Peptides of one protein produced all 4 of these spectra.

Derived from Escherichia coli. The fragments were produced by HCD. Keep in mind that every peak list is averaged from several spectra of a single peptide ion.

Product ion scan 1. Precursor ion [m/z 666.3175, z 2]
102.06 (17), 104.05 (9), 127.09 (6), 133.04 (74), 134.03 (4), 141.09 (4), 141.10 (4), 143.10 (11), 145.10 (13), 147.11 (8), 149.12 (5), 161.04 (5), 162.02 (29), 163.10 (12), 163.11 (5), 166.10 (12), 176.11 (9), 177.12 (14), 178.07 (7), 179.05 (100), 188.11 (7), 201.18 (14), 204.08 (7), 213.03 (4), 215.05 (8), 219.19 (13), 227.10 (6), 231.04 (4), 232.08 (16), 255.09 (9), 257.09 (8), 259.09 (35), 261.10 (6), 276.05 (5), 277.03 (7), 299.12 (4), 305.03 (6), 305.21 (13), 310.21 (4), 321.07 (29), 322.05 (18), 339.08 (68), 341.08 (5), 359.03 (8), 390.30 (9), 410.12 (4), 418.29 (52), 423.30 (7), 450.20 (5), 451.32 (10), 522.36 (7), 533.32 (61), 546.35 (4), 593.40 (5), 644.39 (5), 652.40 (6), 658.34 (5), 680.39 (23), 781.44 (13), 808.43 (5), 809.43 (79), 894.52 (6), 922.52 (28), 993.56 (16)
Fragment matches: 102.06 (imm(E)), 133.04 (imm(C(cam))), 161.04 (y1-H2O), 179.05 (y1), 204.08 (int AC(+57.02)-CO), 232.08 (int AC(+57.02)), 305.21 (intact tag), 321.07 (y2-H2O), 339.08 (y2), 390.30 (a1), 410.12 (y3), 418.29 (b1), 533.32 (b2), 652.40 (a3), 680.39 (b3), 781.44 (a4), 809.43 (b4), 894.52 (a5), 922.52 (b5), 993.56 (b6)
Best hit: (+304.21)-LDFELAC(+57.02)C(+57.02)
Match confidence: 99%
Runners-up: none close

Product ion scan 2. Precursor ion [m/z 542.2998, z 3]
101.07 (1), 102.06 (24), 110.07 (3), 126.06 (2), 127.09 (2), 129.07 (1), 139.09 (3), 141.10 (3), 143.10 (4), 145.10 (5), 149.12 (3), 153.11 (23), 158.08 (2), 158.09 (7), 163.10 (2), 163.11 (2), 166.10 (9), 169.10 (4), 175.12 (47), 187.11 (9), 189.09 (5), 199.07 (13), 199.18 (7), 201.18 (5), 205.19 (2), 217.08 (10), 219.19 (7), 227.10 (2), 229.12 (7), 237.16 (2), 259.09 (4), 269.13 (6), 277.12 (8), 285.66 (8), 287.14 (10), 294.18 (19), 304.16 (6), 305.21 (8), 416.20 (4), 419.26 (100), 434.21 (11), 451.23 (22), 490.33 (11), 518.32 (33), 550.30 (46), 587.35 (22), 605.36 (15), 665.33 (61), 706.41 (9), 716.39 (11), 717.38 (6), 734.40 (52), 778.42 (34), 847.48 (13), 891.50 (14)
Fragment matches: 102.06 (imm(E)), 158.09 (y1-NH3), 169.10 (int VS-H2O), 175.12 (y1), 187.11 (int VS), 189.09 (int SE-CO), 199.07 (int SE-H2O), 217.08 (int SE), 229.12 (int LD), 277.12 (int FE), 287.14 (y2-NH3), 304.16 (y2), 305.21 (intact tag), 419.26 (b1), 434.21 (y3-NH3), 451.23 (y3), 490.33 (a2), 518.32 (b2), 550.30 (y4), 587.35 (b3-H2O), 605.36 (b3), 665.33 (y5), 706.41 (a4), 716.39 (b4-H2O), 717.38 (b4-NH3), 734.40 (b4), 778.42 (y6), 847.48 (b5), 891.50 (y7)
Best hit: (+304.21)-NVSELLDVFER
Match confidence: 99%
Runners-up: none close

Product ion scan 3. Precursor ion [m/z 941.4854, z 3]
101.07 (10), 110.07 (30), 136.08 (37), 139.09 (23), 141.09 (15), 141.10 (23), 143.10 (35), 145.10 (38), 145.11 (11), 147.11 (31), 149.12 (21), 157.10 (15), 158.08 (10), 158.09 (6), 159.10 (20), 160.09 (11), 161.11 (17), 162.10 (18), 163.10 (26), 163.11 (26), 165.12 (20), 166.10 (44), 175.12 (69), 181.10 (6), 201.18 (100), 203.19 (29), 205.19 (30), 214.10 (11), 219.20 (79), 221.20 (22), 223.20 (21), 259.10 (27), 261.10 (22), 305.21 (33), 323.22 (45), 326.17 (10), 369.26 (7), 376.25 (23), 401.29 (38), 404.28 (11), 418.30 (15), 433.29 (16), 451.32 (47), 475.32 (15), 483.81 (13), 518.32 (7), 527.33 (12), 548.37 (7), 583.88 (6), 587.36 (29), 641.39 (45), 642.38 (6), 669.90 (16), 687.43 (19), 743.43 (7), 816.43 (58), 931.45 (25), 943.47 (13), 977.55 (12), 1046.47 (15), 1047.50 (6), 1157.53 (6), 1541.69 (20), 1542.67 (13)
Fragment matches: 101.07 (imm(Q)), 136.08 (imm(Y)), 158.09 (y1-NH3), 175.12 (y1), 305.21 (intact tag), 369.26 (b1++), 401.29 (y3), 433.29 (b2++), 483.81 (b3++), 518.32 (b4-H2O++), 527.33 (b4++), 583.88 (b5++), 587.36 (y5), 641.39 (b6++), 669.90 (b7++), 743.43 (b8++), 816.43 (y8), 931.45 (y9), 1046.47 (y10), 1157.53 (y11-NH3), 1541.69 (y14), 1542.67 (y14 13C)
Best hit: (+304.21)-K(+304.21)QTSLN(+0.98)GFYQDN(+0.98)GGDADLLR
Match confidence: 99%
Runners-up: none close

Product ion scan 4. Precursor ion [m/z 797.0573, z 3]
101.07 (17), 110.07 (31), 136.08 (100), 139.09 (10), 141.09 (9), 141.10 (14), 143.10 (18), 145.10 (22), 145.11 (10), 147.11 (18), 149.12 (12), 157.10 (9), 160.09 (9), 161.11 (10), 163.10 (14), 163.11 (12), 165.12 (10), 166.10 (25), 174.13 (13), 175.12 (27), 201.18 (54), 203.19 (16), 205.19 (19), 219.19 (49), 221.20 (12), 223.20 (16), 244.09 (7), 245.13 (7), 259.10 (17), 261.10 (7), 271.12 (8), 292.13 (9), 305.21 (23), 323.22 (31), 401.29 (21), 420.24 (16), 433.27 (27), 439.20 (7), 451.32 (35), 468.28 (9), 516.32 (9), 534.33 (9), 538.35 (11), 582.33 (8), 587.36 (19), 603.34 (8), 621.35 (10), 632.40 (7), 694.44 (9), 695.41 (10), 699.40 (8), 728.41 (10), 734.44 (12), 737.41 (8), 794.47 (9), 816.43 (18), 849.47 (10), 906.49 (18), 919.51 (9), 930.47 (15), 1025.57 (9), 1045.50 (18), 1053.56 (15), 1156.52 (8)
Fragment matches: 101.07 (imm(Q)), 136.08 (imm(Y)), 175.12 (y1), 244.09 (int GDA), 305.21 (intact tag), 401.29 (y3), 433.27 (b1), 439.20 (int FYQ), 516.32 (y4), 534.33 (b2), 587.36 (y5), 603.34 (b3-H2O), 621.35 (b3), 734.44 (b4), 816.43 (y8), 849.47 (b5), 906.49 (b6), 930.47 (y9), 1025.57 (a7), 1045.50 (y10), 1053.56 (b7), 1156.52 (y11-NH3)
Best hit: (+304.21)-QTSLN(+0.98)GFYQDNGGDADLLR
Match confidence: 99%
Runners-up: none close

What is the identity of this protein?
Cell division protein ZapD (zapD, P36680).

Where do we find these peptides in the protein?
NVSELLDVFER (46-56), KQTSLNGFYQDNGGDADLLR (183-202), QTSLNGFYQDNGGDADLLR (184-202), LDFELACC (240-247).

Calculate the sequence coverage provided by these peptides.
Covered residues: 39/247 (16%).